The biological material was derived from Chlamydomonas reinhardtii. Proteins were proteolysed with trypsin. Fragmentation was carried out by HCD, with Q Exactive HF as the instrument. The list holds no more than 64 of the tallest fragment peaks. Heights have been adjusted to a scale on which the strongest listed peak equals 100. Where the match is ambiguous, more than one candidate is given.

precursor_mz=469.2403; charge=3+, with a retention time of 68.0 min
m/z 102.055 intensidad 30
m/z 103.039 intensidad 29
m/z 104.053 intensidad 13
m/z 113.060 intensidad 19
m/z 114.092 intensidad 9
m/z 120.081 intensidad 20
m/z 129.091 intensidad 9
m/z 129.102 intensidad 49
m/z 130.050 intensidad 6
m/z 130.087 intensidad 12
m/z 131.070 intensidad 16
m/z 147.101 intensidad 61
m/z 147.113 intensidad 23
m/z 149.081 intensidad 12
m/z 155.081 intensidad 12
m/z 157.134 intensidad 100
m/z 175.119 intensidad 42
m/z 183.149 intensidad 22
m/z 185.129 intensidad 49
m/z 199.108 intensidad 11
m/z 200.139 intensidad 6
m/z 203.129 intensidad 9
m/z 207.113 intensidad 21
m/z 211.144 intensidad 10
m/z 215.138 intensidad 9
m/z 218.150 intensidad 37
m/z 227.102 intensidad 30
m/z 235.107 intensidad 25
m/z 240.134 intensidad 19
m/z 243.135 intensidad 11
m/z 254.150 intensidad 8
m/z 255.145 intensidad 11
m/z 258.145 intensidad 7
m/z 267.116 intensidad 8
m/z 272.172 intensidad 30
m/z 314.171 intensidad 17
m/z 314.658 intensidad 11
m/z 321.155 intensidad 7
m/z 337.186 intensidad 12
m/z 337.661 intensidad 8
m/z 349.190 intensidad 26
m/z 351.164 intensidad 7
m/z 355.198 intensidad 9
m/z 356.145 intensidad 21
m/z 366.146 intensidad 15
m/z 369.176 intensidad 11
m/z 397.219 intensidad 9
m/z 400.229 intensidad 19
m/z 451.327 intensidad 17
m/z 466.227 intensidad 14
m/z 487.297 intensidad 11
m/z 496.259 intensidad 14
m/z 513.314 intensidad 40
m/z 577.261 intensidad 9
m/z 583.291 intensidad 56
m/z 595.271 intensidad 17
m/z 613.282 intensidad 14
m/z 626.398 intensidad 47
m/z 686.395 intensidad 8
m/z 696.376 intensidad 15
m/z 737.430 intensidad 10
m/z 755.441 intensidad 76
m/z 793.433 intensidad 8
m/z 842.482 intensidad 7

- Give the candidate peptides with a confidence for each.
  EKPEEPLSFMAK (very high)

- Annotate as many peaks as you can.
  583.29 (y5), 129.10 (y1-H2O), 218.15 (y2), 102.06 (a1), 349.19 (y3), 147.11 (y1), 356.15 (internal PEE), 120.08 (F immonium), 240.13 (b2-H2O), 595.27 (b5-H2O), 366.15 (internal SFM), 696.38 (y6), 496.26 (y4), 466.23 (b4-H2O), 613.28 (b5), 104.05 (M immonium), 337.19 (b3-H2O), 130.09 (y1-NH3), 397.22 (y7++), 355.20 (b3), 793.43 (y7), 258.15 (b2), 200.14 (y2-H2O)

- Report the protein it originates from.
  phosphopyruvate hydratase (CHLRE_12g513200v5, A8JH98), residues 26 to 37.

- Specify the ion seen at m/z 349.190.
  mz=349.190; ion=y3; description=the last 3 residues (MAK), charge 1+

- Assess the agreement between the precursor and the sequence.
  A theoretical m/z of 469.2392 puts the error at +2.3 ppm.

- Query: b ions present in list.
  b2, b3 and b5.